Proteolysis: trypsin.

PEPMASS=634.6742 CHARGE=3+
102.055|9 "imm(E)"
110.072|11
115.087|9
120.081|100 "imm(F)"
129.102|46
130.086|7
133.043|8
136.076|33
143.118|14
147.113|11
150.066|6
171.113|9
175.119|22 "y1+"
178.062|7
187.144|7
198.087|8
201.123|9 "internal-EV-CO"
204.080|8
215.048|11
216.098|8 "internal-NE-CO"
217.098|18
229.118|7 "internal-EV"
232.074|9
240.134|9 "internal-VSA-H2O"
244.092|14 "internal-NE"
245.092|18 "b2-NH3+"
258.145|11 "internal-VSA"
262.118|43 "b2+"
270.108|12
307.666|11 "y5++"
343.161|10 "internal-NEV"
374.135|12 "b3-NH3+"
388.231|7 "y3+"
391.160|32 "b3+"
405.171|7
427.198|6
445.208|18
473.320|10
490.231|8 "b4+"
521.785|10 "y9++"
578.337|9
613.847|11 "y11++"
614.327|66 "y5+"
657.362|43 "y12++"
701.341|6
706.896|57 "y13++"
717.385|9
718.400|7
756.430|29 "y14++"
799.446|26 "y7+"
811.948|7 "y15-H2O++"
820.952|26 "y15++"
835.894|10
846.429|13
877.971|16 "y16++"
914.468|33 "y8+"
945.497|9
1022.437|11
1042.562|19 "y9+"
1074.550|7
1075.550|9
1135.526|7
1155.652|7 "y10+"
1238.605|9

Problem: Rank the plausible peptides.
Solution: FNEVVSALKDGKPEVNR
P(correct): 99%

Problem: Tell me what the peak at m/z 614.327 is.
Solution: The peak at m/z 614.327 is the ion y5+, which here means the last 5 residues (PEVNR), charge 1+.

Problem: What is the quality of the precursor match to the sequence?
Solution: Error in ppm: +0.1 (calculated m/z 634.6742).

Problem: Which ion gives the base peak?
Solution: You are looking at imm(F) at m/z 120.081, which corresponds to the immonium ion of phenylalanine.

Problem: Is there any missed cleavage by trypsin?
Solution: Missed sites: 1, after K9.